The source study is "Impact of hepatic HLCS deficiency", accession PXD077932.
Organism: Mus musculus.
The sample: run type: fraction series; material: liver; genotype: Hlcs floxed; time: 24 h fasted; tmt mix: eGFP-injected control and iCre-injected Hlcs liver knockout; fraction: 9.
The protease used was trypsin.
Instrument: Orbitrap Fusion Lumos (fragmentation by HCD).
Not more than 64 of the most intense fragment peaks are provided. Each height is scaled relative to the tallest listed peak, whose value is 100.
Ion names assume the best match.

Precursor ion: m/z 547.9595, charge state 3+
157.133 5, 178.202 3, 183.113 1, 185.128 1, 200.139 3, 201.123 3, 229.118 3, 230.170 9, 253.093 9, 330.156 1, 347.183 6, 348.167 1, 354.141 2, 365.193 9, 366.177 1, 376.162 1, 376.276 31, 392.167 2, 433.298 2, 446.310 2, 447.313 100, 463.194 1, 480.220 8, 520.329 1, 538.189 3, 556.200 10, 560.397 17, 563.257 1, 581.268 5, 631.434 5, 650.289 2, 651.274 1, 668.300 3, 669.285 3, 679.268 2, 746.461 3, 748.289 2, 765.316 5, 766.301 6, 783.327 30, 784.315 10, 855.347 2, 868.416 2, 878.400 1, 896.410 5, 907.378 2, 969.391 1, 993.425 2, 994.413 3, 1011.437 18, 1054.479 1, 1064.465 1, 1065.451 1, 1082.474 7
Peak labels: y1 = 376.276, y2 = 447.313, y3 = 560.397, y4 = 631.434, y5 = 746.461, b3 = 365.193, b4 = 480.220, b5 = 581.268, b6 = 668.300, b7 = 783.327, b7++ = 392.167, b8 = 896.410, b9 = 1011.437, b10 = 1082.474, b3-H2O = 347.183, b3-NH3 = 348.167, b4-NH3 = 463.194, b5-H2O = 563.257, b6-H2O = 650.289, b6-NH3 = 651.274, b7-H2O = 765.316, b7-NH3 = 766.301, b8-H2O = 878.400, b9-H2O = 993.425, b9-NH3 = 994.413, b10-H2O = 1064.465, b10-NH3 = 1065.451, a2 = 200.139, a8 = 868.416, a10 = 1054.479, int(AI-CO) = 157.133, int(AI) = 185.128, int(DL-CO) = 201.123, int(DL) = 229.118, int(HD) = 253.093, int(HDT) = 354.141, int(IHD) = 366.177, tag ion = 230.170
Best candidate: NIHDTSDLDAIAK[+229.1629] (0.99)
Modifications: a TMT 6/10/11-plex tag on K13; Elemental formula: C67[13C]4H117N18[15N]O25; Calculated monoisotopic mass: 1640.8573 Da; Precursor mass error: -0.4 ppm; Explained intensity: 87%; Bonds covered: 10 of 12; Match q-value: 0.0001; Protein match: Constitutive coactivator of PPAR-gamma-like protein 1 (FAM120A, Q6A0A9); Residues: 292-304; Protein's organism: Mus musculus; Stretches of unproven order: N1-H3